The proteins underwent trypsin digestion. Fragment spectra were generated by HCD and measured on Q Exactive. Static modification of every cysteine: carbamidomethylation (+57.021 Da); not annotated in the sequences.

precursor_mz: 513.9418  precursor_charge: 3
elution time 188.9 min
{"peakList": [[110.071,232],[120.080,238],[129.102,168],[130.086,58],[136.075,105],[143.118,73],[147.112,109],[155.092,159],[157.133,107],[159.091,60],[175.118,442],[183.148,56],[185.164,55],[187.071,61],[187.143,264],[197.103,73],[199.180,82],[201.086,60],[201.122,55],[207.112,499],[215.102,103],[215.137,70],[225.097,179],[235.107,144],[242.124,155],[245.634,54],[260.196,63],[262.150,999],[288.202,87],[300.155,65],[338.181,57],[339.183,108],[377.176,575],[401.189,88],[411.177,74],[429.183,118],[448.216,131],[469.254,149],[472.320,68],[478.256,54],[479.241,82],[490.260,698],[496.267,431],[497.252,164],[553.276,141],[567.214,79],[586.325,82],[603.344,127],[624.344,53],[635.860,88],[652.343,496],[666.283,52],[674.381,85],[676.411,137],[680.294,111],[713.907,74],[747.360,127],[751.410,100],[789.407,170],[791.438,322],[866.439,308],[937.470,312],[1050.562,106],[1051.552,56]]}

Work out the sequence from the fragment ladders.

The neutral mass of the precursor (m/z 513.9418, 3+) is 1538.804 Da.

y series, C-terminal end first, starting from the mass of water plus a proton (19.018):
y1 175.118: +156.100 = R
y2 262.150: +87.032 = S
y3 377.176: +115.026 = perhaps D
y4 490.260: +113.084 = L/I
y5 603.344: +113.084 = L/I
y6 674.381: +71.037 = A
y7 789.407: +115.026 = D
Remainder from the last y ion to MH+: 750.40 = an open gap

Stepping through the b ions from the N-terminus, beginning from a proton (1.007):
b ion 553.276: +552.269 = an open gap
b ion 652.343: +99.067 = V
b ion 751.410: +99.067 = V
b ion 866.439: +115.029 = D
b ion 937.470: +71.031 = A
b ion 1050.562: +113.092 = L/I

Partial sequence: <552.269>VVDALL<115.026>SR. Read L as L or I.

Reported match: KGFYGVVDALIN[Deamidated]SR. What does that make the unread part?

552.269 Da is KGFYG, whose residues add up to 552.270.
115.026 Da is N[Deamidated], whose residues add up to 115.027.
The whole peptide comes to 1538.809 Da, against 1538.804 measured.

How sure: 99%
Matched peaks: 175.118 [y1] | 262.150 [y2] | 377.176 [y3] | 490.260 [y4] | 245.634 [y4++] | 603.344 [y5] | 674.381 [y6] | 789.407 [y7] | 553.276 [b5] | 652.343 [b6] | 751.410 [b7] | 866.439 [b8] | 937.470 [b9] | 1050.562 [b10] | 624.344 [a6] | 187.071 [internal-DA] | 215.102 [internal-VD] | 300.155 [internal-DAL] | 120.080 [Imm-F] | 136.075 [Imm-Y]